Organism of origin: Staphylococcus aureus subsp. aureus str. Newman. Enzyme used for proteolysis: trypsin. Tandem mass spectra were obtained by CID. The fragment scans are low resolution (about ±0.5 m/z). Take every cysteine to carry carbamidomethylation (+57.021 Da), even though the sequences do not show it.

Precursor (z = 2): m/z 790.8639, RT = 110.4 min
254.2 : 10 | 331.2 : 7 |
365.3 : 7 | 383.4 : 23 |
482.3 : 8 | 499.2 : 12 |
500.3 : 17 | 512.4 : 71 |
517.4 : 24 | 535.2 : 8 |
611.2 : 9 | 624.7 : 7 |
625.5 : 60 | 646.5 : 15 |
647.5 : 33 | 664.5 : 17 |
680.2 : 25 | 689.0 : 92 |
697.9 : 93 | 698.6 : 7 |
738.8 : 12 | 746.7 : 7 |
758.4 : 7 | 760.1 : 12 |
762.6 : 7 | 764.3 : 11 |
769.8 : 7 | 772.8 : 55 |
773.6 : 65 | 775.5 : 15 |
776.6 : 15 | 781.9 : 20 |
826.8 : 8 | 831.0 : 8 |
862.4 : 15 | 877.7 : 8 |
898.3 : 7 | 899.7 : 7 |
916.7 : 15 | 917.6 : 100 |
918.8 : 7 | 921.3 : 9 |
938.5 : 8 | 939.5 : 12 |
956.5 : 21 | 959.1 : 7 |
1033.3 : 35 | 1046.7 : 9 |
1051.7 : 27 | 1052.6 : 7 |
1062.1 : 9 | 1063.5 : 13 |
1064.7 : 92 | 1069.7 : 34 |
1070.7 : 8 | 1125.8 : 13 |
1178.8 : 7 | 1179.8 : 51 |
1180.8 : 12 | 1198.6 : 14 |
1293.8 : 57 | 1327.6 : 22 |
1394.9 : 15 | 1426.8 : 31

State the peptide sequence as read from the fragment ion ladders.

For the precursor at m/z 790.8639 in charge state 2+, the neutral mass is 1579.713 Da.

y ions read from the C-terminal end; the starting point is water plus a proton (19.018):
y? 254.2: +235.2 = a gap, left open
y? 383.4: +129.2 = E
y? 512.4: +129.0 = E
y? 625.5: +113.1 = L/I
y? 917.6: +292.1 = a gap (could be E + Y, in either order)
y? 1064.7: +147.1 = F
y? 1179.8: +115.1 = D
y? 1293.8: +114.0 = N
y? 1394.9: +101.1 = T
The whole peptide (MH+) lies 185.8 above the last y ion, matching a gap (could be W, or A + D, or E + G, or S + V, in either order)

b series read N-terminus first; origin at a proton (1.007):
b? 517.4: +516.4 = a gap, left open
b? 664.5: +147.1 = F
b? 956.5: +292.0 = a gap (could be E + Y, in either order)
b? 1069.7: +113.2 = L/I
b? 1198.6: +128.9 = E
b? 1327.6: +129.0 = E
b? 1426.8: +99.2 = V
MH+ less water exceeds the last b ion by 135.9, corresponding to a gap, left open

Result: [185.8]TNDF[292.0]LEEV[135.9], incomplete where a mass is shown. Leu and Ile weigh the same, so both are written L.

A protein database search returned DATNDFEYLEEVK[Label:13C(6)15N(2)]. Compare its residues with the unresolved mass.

The gap of 185.8 is DA, calculated 186.064.
The gap of 292.0 is EY, calculated 292.106.
The gap of 135.9 is K[Label:13C(6)15N(2)], calculated 136.109.
The peptide's calculated mass is 1579.713 Da.

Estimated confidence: high
Peak labels:
* 254.2 = y2
* 365.3 = y3-H2O
* 383.4 = y3
* 499.2 = b5-H2O
* 500.3 = b5-NH3
* 512.4 = y4
* 517.4 = b5
* 625.5 = y5
* 647.5 = y10^2
* 664.5 = b6
* 689.0 = y11-H2O^2
* 697.9 = y11^2
* 775.5 = b7-H2O
* 781.9 = precursor-H2O^2
* 899.7 = y7-H2O
* 917.6 = y7
* 918.8 = y7+i
* 938.5 = b8-H2O
* 939.5 = b8-NH3
* 956.5 = b8
* 1046.7 = y8-H2O
* 1051.7 = b9-H2O
* 1064.7 = y8
* 1069.7 = b9
* 1070.7 = b9+i
* 1179.8 = y9
* 1180.8 = y9+i
* 1198.6 = b10
* 1293.8 = y10
* 1327.6 = b11
* 1394.9 = y11
* 1426.8 = b12